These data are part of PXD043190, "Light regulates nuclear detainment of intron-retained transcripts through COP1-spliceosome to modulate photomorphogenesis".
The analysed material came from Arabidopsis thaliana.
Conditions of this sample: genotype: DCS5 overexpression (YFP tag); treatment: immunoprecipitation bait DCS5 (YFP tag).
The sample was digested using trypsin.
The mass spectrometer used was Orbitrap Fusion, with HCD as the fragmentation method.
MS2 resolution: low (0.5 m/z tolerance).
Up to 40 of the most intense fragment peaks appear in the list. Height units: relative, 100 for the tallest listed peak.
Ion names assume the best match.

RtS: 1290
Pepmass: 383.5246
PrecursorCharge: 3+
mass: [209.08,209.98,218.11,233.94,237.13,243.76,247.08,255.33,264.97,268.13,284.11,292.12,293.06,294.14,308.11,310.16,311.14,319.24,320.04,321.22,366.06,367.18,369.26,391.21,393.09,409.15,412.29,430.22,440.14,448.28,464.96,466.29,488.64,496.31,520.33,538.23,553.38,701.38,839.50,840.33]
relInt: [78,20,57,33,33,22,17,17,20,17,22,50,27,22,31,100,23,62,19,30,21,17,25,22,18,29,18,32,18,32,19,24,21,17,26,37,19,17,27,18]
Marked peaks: 218.11 y2, 292.12 b3-H2O, 310.16 b3, 319.24 y3, 391.21 b4-H2O, 409.15 b4, 430.22 y4-H2O, 448.28 y4, 466.29 b8²⁺, 488.64 y8²⁺, 538.23 b5, 701.38 b6, 839.50 y7, 840.33 y7+i
Proposed sequence: TAHVEYETAK (very strong)
Molecular formula: C50H77N13O18
Mass error: +0.9 ppm
Intensity explained: 46%
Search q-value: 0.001
Precursor neutral mass: 1147.552 Da
Peptide ends: one end was not made by the enzyme
Stretches of unproven order: T1-A2, A9-K10